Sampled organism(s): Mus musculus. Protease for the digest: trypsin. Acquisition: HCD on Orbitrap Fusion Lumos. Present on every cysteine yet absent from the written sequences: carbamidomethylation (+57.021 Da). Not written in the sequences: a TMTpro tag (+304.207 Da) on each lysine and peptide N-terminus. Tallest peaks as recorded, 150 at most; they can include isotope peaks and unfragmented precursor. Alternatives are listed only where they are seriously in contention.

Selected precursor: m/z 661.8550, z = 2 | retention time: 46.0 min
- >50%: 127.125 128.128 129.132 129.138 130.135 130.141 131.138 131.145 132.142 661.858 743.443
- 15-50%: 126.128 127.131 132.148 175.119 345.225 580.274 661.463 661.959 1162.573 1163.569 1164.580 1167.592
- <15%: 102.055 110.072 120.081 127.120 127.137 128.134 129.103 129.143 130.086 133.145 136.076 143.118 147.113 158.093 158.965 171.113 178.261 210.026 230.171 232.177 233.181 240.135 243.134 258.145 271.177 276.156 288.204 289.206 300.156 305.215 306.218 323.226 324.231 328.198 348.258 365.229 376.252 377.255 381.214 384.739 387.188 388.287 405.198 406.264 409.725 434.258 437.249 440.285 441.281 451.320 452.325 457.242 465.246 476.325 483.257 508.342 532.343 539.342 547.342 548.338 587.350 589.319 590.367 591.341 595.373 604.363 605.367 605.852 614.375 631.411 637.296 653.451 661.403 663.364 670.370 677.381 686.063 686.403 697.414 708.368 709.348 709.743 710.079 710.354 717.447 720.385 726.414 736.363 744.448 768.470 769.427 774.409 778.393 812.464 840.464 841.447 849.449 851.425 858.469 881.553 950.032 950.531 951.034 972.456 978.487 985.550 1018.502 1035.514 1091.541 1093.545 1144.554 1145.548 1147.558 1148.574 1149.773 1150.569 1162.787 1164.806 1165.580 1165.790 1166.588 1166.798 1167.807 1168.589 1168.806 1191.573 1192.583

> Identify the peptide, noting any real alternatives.
CN[Deamidated]GVLEGIR (confident)

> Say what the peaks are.
parent^2 (661.858), tag reporter (129.138), tag reporter (130.135), tag reporter (131.138), y7 (743.443), tag reporter (130.141), tag reporter (129.132), tag reporter (132.142), tag reporter (131.145), tag reporter (127.125), tag reporter (128.128), tag reporter (132.148), tag reporter (127.131), tag reporter (126.128), y3 (345.225), y1 (175.119), b2 (580.274), y8 (858.469), b4 (736.363), tag ion (305.215), y2 (288.204), b7 (1035.514), tag reporter (128.134), b6 (978.487), y8-H2O (840.464), b5 (849.449), y1-NH3 (158.093), b3 (637.296), b1 (465.246), y3-NH3 (328.198), imm. E (102.055), y2-NH3 (271.177), a4 (708.368), LEG internal (300.156), y2 13C (289.206), y8-NH3 (841.447), y5 (587.350), tag ion 13C (306.218), y7 13C (744.448), y7-NH3 (726.414), y4-NH3 (457.242), tag reporter (133.145), a1 (437.249), tag reporter (127.120), tag reporter (127.137), tag reporter (129.143)

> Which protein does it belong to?
Myosin-2 (Myh2, G3UW82), residues 702 to 710 (shared; other genes: 13).